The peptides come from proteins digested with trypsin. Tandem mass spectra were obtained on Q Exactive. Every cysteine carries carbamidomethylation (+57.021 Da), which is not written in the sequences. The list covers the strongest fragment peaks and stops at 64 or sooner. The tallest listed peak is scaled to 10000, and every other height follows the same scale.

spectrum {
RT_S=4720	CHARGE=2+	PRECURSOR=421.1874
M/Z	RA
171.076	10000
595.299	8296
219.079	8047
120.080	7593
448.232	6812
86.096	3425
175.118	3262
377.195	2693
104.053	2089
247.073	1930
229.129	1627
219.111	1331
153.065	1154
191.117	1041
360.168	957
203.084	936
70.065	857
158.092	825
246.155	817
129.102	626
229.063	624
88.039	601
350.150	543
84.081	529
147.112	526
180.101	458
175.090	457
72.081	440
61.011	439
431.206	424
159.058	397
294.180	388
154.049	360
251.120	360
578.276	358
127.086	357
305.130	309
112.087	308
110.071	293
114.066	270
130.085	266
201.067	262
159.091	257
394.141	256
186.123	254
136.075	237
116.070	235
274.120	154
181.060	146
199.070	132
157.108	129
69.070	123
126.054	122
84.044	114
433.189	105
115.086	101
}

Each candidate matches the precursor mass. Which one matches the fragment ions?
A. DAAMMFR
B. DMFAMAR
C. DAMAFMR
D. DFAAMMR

B, sequence DMFAMAR.

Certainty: 0.99
Explained peaks:
88.039 → a1+
104.053 → imm M
112.087 → imm R-NH3
120.080 → imm F
157.108 → y1-H2O+
158.092 → y1-NH3+
175.090 → AM-CO internal
175.118 → y1+
191.117 → FA-CO internal
203.084 → AM internal
219.079 → a2+
219.111 → FA internal
229.063 → b2-H2O+
229.129 → y2-NH3+
246.155 → y2+
247.073 → b2+
274.120 → AMA internal
350.150 → MFA internal
360.168 → y3-NH3+
377.195 → y3+
394.141 → b3+
431.206 → y4-NH3+
448.232 → y4+
578.276 → y5-NH3+
595.299 → y5+